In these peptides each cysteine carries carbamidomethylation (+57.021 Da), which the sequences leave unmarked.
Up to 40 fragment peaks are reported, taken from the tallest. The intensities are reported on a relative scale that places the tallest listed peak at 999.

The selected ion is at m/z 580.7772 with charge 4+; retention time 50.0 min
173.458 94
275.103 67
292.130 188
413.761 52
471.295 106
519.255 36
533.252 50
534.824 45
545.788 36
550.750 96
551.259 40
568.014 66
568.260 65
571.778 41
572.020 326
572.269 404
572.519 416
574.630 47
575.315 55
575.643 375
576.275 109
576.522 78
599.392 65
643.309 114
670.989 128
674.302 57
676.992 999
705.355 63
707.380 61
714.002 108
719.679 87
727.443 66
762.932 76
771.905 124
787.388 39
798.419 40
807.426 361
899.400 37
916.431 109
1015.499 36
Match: YQTSQERVVEEHESVEQSR [0.90]
Mods: none | Molecular formula: C95H150N30O38 | Monoisotopic mass: 2319.0727 Da | Precursor mass error: +3.0 ppm | Share of listed intensity explained: 35% | Cleavages seen: 7 of 18 | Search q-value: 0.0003 | Species: Mus musculus | Neutral mass: 2319.080 Da
Annotation:
173.458 94 ?
275.103 67 b2-NH3
292.130 188 b2
413.761 52 ?
471.295 106 ?
519.255 36 y4
533.252 50 ?
534.824 45 ?
545.788 36 ?
550.750 96 y9²⁺
551.259 40 ?
568.014 66 ?
568.260 65 b14³⁺
571.778 41 ?
572.020 326 ?
572.269 404 ?
572.519 416 ?
574.630 47 ?
575.315 55 ?
575.643 375 ?
576.275 109 prec-H2O⁴⁺
576.522 78 prec-NH3⁴⁺
599.392 65 ?
643.309 114 y16³⁺
670.989 128 ?
674.302 57 ?
676.992 999 y17³⁺
705.355 63 y6
707.380 61 ?
714.002 108 ?
719.679 87 y18³⁺
727.443 66 ?
762.932 76 ?
771.905 124 ?
787.388 39 ?
798.419 40 ?
807.426 361 ?
899.400 37 ?
916.431 109 ?
1015.499 36 ?

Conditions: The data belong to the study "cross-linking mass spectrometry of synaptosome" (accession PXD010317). The origin of the sample is Mus musculus. Sample details: run type: fraction series; strain: C57BL/6; material: cerebellum; extract: synaptosome fraction; treatment: DSSO cross-linking; fraction: SCX fraction 19. Enzyme: trypsin. Spectra were acquired by CID fragmentation; the instrument was LTQ Orbitrap Elite.